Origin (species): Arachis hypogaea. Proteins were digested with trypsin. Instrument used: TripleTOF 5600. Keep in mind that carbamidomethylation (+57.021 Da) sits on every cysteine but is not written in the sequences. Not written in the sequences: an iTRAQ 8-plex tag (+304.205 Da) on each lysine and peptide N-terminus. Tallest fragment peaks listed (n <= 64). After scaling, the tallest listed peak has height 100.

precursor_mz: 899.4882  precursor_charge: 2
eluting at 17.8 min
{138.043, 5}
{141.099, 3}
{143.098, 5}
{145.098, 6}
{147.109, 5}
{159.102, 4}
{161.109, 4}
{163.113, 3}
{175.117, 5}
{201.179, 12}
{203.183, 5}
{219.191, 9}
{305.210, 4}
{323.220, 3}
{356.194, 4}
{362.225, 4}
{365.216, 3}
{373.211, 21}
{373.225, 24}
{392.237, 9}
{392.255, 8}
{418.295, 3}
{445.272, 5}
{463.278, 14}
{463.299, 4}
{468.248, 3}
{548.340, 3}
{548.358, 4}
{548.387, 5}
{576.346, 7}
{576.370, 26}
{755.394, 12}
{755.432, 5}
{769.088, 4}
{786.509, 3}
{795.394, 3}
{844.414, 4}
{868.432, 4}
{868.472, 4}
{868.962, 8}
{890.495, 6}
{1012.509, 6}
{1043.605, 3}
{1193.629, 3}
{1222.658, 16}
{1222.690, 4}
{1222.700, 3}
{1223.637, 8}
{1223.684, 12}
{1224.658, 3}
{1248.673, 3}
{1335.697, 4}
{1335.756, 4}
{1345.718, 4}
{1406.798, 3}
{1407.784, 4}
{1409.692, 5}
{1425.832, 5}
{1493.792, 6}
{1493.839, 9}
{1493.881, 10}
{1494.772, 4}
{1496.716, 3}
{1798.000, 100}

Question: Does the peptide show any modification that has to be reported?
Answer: No reportable modification.

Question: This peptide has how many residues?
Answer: Its length is 15 residues.

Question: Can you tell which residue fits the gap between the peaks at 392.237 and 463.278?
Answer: A gap of 71.041 fits alanine (A), residue mass 71.037.

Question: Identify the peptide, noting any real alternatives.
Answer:
#1 SALPIGAEPVADPTR | 99%

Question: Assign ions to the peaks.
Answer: 175.117 y1, 356.194 y3-NH3, 373.225 y3, 392.237 b1, 445.272 b2-H2O, 463.278 b2, 468.248 internal PIGAE, 576.370 b3, 755.394 y7, 786.509 b5, 890.495 parent-H2O(2+), 1012.509 y10, 1043.605 b8, 1222.658 y12, 1407.784 b12-H2O, 1798.000 parent

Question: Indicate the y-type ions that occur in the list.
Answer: y1, y3, y7, y10 and y12.

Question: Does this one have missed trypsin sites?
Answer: Missed sites: 0.

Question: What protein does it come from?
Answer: Protein CLP1 homolog (Ahy_A06g029272, A0A445CSY7), residues 599 to 613 (other genes whose proteins hold it: 1).

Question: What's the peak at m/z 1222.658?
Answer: The peak at m/z 1222.658 is the ion y12, which here means the last 12 residues (PIGAEPVADPTR), charge 1+.